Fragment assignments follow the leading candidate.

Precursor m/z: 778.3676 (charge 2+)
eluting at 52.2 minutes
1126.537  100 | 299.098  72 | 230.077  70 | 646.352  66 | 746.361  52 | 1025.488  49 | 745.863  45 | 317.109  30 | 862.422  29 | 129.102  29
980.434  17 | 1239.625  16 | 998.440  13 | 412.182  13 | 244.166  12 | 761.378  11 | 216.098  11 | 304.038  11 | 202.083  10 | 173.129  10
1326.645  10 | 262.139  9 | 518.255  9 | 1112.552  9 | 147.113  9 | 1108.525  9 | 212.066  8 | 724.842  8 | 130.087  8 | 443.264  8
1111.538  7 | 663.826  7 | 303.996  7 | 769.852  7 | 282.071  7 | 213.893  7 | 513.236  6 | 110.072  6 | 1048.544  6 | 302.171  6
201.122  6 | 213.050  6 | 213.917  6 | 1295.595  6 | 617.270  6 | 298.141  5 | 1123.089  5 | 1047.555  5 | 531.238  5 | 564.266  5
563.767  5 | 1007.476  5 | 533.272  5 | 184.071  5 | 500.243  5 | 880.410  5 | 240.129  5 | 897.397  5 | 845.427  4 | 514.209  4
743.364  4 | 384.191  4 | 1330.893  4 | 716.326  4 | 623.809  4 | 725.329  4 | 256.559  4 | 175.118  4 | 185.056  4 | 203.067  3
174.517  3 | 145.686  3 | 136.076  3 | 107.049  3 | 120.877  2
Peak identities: 147.113 [y1]; 262.139 [y2]; 533.272 [y4]; 646.352 [y5]; 761.378 [y6]; 862.422 [y7]; 1025.488 [y8]; 1126.537 [y9]; 563.767 [y9 2+]; 1239.625 [y10]; 1326.645 [y11]; 663.826 [y11 2+]; 230.077 [b2]; 317.109 [b3]; 531.238 [b5]; 129.102 [y1-H2O]; 130.087 [y1-NH3]; 743.364 [y6-H2O]; 1007.476 [y8-H2O]; 1108.525 [y9-H2O]; 212.066 [b2-H2O]; 213.050 [b2-NH3]; 299.098 [b3-H2O]; 412.182 [b4-H2O]; 513.236 [b5-H2O]; 514.209 [b5-NH3]; 202.083 [a2]; 769.852 [precursor-NH3 2+]; 173.129 [int(SI-CO)]; 185.056 [int(DS-H2O)]; 201.122 [int(SI)]; 203.067 [int(DS)]; 302.171 [int(SIT)]; 500.243 [int(DIRD)]; 136.076 [imm. Y]; 564.266 [y9 2+ isotope]
Shortlist:
- NDSITYTDIRDDK [0.99]
Modifications: none
Theoretical neutral mass: 1554.7162 Da
Precursor mass error: +2.9 ppm
Cleavages seen: 10 of 12
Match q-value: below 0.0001
Residues whose order the peaks leave open: N1-D2, R10-D11

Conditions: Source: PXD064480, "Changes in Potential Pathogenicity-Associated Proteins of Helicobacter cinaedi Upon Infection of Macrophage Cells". The sample analysed here came from Helicobacter cinaedi CCUG 18818 = ATCC BAA-847. Proteome of Helicobacter cinaedi strain BAA-847 was profiled under standard culture conditions and after 24 h infection of M1-type macrophages derived from donor blood, to find proteins linked to pathogenicity and foam cell formation. Protease for the digest: trypsin. These spectra were measured on Q Exactive HF.